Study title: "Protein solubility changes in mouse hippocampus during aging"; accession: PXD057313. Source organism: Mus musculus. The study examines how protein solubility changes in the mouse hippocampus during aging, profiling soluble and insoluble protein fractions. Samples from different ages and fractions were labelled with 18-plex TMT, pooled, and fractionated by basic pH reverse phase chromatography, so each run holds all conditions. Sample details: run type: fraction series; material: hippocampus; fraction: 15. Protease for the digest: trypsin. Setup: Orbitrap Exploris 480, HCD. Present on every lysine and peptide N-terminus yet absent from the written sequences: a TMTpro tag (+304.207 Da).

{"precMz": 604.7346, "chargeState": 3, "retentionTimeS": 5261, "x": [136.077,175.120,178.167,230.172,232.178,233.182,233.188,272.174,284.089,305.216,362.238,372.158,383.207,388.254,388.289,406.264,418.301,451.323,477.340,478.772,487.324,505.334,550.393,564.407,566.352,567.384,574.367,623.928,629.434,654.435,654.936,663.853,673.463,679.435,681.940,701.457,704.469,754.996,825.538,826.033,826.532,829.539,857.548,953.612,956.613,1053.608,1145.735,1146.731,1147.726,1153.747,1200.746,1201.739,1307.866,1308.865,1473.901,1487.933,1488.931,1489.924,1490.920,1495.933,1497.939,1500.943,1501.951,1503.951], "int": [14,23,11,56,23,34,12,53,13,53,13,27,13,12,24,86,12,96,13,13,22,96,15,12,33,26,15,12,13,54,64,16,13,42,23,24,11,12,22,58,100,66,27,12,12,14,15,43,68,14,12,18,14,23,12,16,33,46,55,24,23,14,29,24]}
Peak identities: {"451.323": "y(1)+", "566.352": "y(2)+", "679.435": "y(3)+", "1307.866": "y(6)+", "654.435": "y(6)++", "406.264": "b(1)+", "505.334": "b(2)+", "701.457": "b(4)+", "567.384": "b(5)++", "623.928": "b(6)++", "487.324": "b(2)-H2O+", "477.340": "a(2)+", "673.463": "a(4)+", "629.434": "PVK internal", "857.548": "PVKID internal", "305.216": "intact tag", "654.936": "y(6)++ M+1"}
Interpretation: TVPVKIDK
Confidence in the match: very strong, 99%
Runners-up: n/a
Mods: only the fixed ones
Calculated mass: 1811.1702 Da
Precursor error: +6.5 ppm
Share of listed intensity explained: 36%
Backbone bonds with an ion: 6 of 7
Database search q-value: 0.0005
From protein: Signal recognition particle subunit SRP68 (Srp68, Q8BMA6)
Location: 301-308
Species: Mus musculus
Observed mass: 1811.182 Da